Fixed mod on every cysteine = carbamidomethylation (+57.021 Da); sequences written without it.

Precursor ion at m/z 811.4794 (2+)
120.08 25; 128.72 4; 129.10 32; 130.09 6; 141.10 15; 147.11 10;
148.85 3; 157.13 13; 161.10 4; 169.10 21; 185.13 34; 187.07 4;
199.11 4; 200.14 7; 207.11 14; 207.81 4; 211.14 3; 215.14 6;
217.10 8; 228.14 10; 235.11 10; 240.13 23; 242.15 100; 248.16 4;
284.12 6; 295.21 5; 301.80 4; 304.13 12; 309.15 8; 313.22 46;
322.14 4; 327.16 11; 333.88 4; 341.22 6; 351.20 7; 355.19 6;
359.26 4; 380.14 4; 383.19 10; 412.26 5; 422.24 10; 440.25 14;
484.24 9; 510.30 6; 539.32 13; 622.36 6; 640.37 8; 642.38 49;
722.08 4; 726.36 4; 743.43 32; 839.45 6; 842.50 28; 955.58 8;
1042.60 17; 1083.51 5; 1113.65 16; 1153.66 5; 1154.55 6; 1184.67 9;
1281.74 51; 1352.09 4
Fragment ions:
y1: 147.11
y3: 359.26
y6: 642.38
y7: 743.43
y8: 842.50
y9: 955.58
y11: 1113.65
y12: 1184.67
y13: 1281.74
b2: 185.13
b3: 242.15
b4: 341.22
y1-H2O: 129.10
y1-NH3: 130.09
a2: 157.13
a4: 313.22
internal PA-CO: 141.10
internal PA: 169.10
internal TP: 199.11
internal AGV: 228.14
internal PAA: 240.13
internal PAD: 284.12
internal PAAS: 327.16
internal PAASL: 440.25
internal PAASLV: 539.32
Assignment: LAGVPAASLVTPADVIK, confident
Modifications: none
Calculated mass: 1620.9451 Da
Intensity explained: 69%
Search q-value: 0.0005
Protein: Electrogenic aspartate/glutamate antiporter SLC25A12, mitochondrial (Slc25a12, Q8BH59)
Protein positions: 527-543
Measured neutral mass: 1620.944 Da

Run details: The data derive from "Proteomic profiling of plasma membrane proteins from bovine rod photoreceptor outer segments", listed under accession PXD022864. Species in the dataset: Bos taurus and Mus musculus. Sample details: material: retina serial section; section number: 3. The protein sample was treated with trypsin for digestion. The instrument was Q Exactive HF, and the fragmentation method was HCD.